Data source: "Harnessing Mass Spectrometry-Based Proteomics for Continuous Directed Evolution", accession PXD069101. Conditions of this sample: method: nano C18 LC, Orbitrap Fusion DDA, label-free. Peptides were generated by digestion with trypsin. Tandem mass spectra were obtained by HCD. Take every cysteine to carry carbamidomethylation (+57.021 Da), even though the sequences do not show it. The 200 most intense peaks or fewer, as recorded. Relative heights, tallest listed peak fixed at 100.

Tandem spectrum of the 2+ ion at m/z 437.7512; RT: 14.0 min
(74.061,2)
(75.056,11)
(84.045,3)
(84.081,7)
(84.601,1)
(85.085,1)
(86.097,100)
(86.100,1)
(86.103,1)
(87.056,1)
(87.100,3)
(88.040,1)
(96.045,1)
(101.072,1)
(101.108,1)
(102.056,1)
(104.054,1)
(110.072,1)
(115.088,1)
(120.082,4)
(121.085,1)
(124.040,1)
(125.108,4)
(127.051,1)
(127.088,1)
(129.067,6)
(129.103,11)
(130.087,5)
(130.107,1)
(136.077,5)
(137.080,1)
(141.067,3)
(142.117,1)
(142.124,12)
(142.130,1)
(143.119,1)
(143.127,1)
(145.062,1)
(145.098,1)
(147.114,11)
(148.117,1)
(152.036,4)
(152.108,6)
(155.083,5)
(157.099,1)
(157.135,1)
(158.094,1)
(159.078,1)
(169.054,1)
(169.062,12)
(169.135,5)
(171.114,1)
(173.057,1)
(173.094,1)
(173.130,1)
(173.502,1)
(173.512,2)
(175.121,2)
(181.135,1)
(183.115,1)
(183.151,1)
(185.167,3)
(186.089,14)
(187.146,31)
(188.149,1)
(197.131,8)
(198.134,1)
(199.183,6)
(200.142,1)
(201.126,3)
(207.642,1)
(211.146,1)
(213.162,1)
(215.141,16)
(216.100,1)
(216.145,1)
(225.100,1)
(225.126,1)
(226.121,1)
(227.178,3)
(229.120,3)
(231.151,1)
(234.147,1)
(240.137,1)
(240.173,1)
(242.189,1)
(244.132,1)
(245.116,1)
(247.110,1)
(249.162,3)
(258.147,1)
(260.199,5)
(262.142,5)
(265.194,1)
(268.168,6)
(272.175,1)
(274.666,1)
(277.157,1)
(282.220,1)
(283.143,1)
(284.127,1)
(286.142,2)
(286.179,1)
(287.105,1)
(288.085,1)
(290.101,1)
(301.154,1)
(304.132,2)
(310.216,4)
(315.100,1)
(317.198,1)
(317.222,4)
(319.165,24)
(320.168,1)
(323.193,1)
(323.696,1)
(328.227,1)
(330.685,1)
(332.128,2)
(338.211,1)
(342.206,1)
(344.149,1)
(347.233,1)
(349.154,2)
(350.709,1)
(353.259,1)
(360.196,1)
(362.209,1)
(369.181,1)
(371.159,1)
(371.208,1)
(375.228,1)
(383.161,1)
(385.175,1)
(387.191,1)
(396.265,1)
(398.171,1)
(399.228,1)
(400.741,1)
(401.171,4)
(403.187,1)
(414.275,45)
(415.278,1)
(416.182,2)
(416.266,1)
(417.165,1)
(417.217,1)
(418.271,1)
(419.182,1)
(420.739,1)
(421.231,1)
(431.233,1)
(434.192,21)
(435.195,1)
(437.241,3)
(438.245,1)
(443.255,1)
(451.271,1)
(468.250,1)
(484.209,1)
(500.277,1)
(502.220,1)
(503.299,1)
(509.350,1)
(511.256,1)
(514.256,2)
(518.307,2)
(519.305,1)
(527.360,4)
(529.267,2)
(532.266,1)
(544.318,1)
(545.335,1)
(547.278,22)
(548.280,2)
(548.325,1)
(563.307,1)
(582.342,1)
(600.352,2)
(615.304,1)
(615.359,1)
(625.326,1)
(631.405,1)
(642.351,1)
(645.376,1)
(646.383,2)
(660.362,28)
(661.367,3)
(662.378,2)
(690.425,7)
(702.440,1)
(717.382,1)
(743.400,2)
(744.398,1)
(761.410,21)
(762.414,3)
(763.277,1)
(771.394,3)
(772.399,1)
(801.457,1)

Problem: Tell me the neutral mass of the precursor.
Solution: Take the m/z, subtract 1.00728, multiply what remains by 2, and you get 873.488 Da.

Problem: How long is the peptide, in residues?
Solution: 8 residues in total.

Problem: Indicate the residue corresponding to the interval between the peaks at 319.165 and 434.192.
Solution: The observed gap, 115.027, agrees with the residue mass of aspartate (D), 115.027.

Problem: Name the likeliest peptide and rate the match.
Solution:
#1 LTLLDGDK (prob. 99%)

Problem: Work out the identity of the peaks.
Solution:
immonium T 74.061
immonium K-NH3 84.081
immonium K-NH3 isotope 85.085
immonium L/I 86.097
immonium D 88.040
immonium K 101.108
y1-H2O 129.103
y1-NH3 130.087
y1-H2O isotope 130.107
int. DG-CO 145.062
y1 147.114
y1 isotope 148.117
int. DG 173.057
a2 187.146
a2 isotope 188.149
b2-H2O 197.131
b2-H2O isotope 198.134
int. LL-CO 199.183
int. LD-CO 201.126
b2 215.141
b2 isotope 216.145
int. LL 227.178
int. LD 229.120
y2-H2O 244.132
y2-NH3 245.116
y2 262.142
int. LDG 286.142
int. DGD 288.085
y3-H2O 301.154
b3-H2O 310.216
y3 319.165
y3 isotope 320.168
b3 328.227
y6(2+) 330.685
int. LLD 342.206
int. LLDG 399.228
int. LDGD 401.171
y4-H2O 416.182
y4-NH3 417.165
y4 434.192
y4 isotope 435.195
int. TLLD 443.255
y5-H2O 529.267
y5 547.278
y5 isotope 548.280
y6-H2O 642.351
y6 660.362
y6 isotope 661.367
y7-H2O 743.400
y7-H2O isotope 744.398
y7 761.410
y7 isotope 762.414

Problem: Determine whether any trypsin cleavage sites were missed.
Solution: Zero.

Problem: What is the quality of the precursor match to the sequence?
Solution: Referenced to the computed m/z of 437.7477, the error is +8.1 ppm.

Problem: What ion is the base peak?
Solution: The ion immonium L/I accounts for m/z 86.097: the immonium ion of leucine or isoleucine.